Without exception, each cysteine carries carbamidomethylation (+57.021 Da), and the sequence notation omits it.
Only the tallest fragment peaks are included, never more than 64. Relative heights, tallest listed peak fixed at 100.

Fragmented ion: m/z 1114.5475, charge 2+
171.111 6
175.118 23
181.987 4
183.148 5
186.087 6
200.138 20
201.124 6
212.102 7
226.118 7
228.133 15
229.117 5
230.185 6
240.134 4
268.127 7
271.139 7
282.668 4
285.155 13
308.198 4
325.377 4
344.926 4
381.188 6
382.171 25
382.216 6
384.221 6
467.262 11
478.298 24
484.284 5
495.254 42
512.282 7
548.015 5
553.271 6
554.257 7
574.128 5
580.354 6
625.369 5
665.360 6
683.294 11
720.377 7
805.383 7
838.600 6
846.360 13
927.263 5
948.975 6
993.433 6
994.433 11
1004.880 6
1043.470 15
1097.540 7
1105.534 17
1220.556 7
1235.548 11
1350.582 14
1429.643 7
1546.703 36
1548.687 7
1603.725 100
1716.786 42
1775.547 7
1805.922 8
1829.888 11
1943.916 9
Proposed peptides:
1. QGVNLLGPVDEIFYETYDR, 0.99
Modifications: none; Theoretical neutral mass: 2227.0797 Da; Observed mass: 2227.080 Da; Order not fixed by the main ion series: Q1-G2, P8-V9, E11-I12, T16-D18
What each peak is: 175.118 is y1, 554.257 is y4, 683.294 is y5, 846.360 is y6, 993.433 is y7, 1235.548 is y9, 1350.582 is y10, 1546.703 is y12, 1603.725 is y13, 1716.786 is y14, 1829.888 is y15, 1943.916 is y16, 186.087 is b2, 285.155 is b3, 512.282 is b5, 625.369 is b6, 268.127 is b3-NH3, 381.188 is b4-H2O, 382.171 is b4-NH3, 495.254 is b5-NH3, 665.360 is b7-NH3, 484.284 is a5, 1105.534 is precursor-H2O++, 171.111 is int. LG, 200.138 is int. NL-CO, 228.133 is int. NL, 271.139 is int. GVN, 384.221 is int. GVNL

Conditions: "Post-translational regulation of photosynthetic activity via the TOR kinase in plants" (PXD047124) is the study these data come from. The analysed material came from Nicotiana benthamiana. Sample details: material: leaf; treatment: biotin labelling; time: 30 min; extract: streptavidin enrichment of biotinylated proteins. The peptides come from proteins digested with trypsin. The mass spectrometer used was Q Exactive, with HCD as the fragmentation method.